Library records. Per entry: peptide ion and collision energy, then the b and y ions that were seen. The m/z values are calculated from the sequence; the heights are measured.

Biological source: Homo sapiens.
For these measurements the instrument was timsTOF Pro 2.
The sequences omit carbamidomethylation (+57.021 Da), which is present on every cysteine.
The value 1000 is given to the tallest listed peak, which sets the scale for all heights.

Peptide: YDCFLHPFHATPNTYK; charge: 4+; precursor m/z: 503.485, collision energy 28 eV
1175.58, 298 y10
1080.46, 260 b8
1078.53, 289 y9
931.46, 345 y8
836.34, 302 b6
800.85, 558 b13++
794.40, 306 y7
786.90, 566 y13++
723.37, 106 y6
713.37, 511 y12++
656.83, 323 y11++
622.32, 494 y5
609.26, 481 b9++
588.30, 1000 y10++
539.77, 455 y9++
525.27, 379 y4
467.20, 579 b7++
466.24, 528 y8++
439.13, 345 b3
411.22, 387 y3
311.66, 481 y5++
310.18, 834 y2

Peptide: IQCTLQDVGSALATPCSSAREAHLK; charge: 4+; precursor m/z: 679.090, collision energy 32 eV
1255.62, 144 y11
1173.56, 243 b11
1015.49, 132 b9
985.49, 168 y19++
958.47, 467 b8
927.98, 245 y18++
878.44, 674 y17++
859.40, 425 b7
849.93, 192 y16++
824.47, 284 y7
806.42, 578 y15++
770.90, 646 y14++
744.37, 305 b6
714.36, 1000 y13++
678.84, 785 y12++
628.31, 123 y11++
616.31, 446 b5
503.23, 174 b4
402.18, 320 b3
397.26, 365 y3
242.15, 299 b2

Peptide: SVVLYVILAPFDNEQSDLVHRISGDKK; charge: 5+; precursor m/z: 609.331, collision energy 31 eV
1354.74, 637 y12
1043.02, 637 y18++
940.53, 718 y8
920.96, 863 y16++
863.45, 750 y15++
806.43, 524 y14++
774.48, 621 b7
661.39, 686 b6
634.36, 1000 y11++
562.32, 879 b5
275.21, 460 y2

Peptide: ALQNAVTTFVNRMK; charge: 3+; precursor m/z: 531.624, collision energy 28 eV
1095.60, 200 y9
996.53, 348 y8
895.48, 265 y7
794.43, 391 y6
723.88, 509 b13++
704.87, 604 y12++
658.36, 213 b12++
647.37, 230 y5
640.84, 622 y11++
597.34, 448 b6
583.82, 526 y10++
548.30, 565 y9++
548.30, 300 y4
498.77, 1000 y8++
434.25, 696 y3
313.19, 313 b3

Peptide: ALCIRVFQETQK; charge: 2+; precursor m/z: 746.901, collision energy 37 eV
1346.69, 310 b11
1308.67, 78 y10
1218.63, 284 b10
1148.64, 836 y9
1117.58, 517 b9
1035.56, 569 y8
988.54, 474 b8
860.48, 474 b7
780.39, 431 y6
713.41, 698 b6
614.34, 767 b5
505.26, 448 y4
376.22, 1000 y3
345.16, 785 b3

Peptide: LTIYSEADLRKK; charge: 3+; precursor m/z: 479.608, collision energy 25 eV
1109.59, 525 y9
946.53, 217 y8
893.43, 383 b8
859.50, 500 y7
730.46, 592 y6
662.37, 1000 y11++
611.84, 983 y10++
555.30, 917 y9++
544.39, 667 y4
473.77, 933 y8++

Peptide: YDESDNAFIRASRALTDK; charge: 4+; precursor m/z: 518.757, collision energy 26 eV
832.94, 931 y15++
789.42, 774 y14++
731.91, 661 y13++
674.89, 705 y12++
639.37, 974 y11++
565.84, 774 y10++
509.29, 557 y9++
431.24, 1000 y8++
408.14, 792 b3

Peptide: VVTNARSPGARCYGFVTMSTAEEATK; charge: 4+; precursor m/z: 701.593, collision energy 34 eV
1178.56, 423 b22++
1167.56, 174 y11
1068.49, 385 y10
1028.00, 333 b19++
984.48, 375 b18++
967.44, 380 y9
918.96, 413 b17++
868.44, 1000 b16++
836.40, 352 y8
818.90, 845 b15++
749.37, 544 y7
745.37, 526 b14++
728.40, 404 b7
648.32, 544 y6
641.37, 347 b6
577.28, 718 y5
484.22, 709 y9++
448.24, 188 y4
319.20, 108 y3

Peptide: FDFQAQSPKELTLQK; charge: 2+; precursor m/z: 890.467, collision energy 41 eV
1505.76, 527 b13
1392.68, 302 b12
1291.63, 450 b11
1171.67, 558 y10
1043.61, 372 y9
956.58, 636 y8
824.36, 636 b7
737.33, 961 b6
731.43, 434 y6
609.27, 992 b5
602.39, 1000 y5
538.23, 644 b4
489.30, 946 y4

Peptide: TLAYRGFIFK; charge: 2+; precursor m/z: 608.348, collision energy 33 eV
1114.64, 201 y9
1069.58, 354 b9
1001.56, 368 y8
930.52, 230 y7
922.51, 1000 b8
809.43, 428 b7
767.46, 115 y6
662.36, 121 b6
611.36, 218 y5
605.34, 267 b5
554.33, 259 y4
407.27, 175 y3
294.18, 331 y2
286.18, 437 b3

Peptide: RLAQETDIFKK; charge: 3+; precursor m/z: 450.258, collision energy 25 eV
1008.54, 35 y8
927.49, 127 b8
880.48, 204 y7
814.41, 458 b7
751.43, 570 y6
699.38, 666 b6
650.39, 580 y5
601.83, 322 b10++
598.33, 822 b5
596.83, 271 y10++
535.36, 516 y4
504.77, 354 y8++
469.29, 815 b4
440.74, 424 y7++
422.28, 347 y3
376.22, 283 y6++
350.19, 443 b6++
341.23, 1000 b3
325.70, 347 y5++
275.21, 306 y2
270.19, 379 b2
268.18, 153 y4++

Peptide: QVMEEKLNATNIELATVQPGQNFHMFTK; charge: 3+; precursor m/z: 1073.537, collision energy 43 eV
1684.86, 514 b15
1534.75, 215 y13
1486.23, 542 b26++
1433.70, 673 y12
1430.72, 822 y25++
1366.20, 84 y24++
1334.63, 636 y11
1237.63, 486 y22++
1206.57, 505 y10
1124.06, 93 y20++
1109.52, 477 y9
1088.55, 448 y19++
1084.06, 654 b20++
1007.02, 365 b18++
924.44, 383 y7
893.46, 860 b16++
842.93, 1000 b15++
807.41, 215 b14++
745.35, 813 b6
686.35, 907 b12++
667.82, 981 y11++
617.26, 570 b5
603.79, 851 y10++
395.23, 84 y3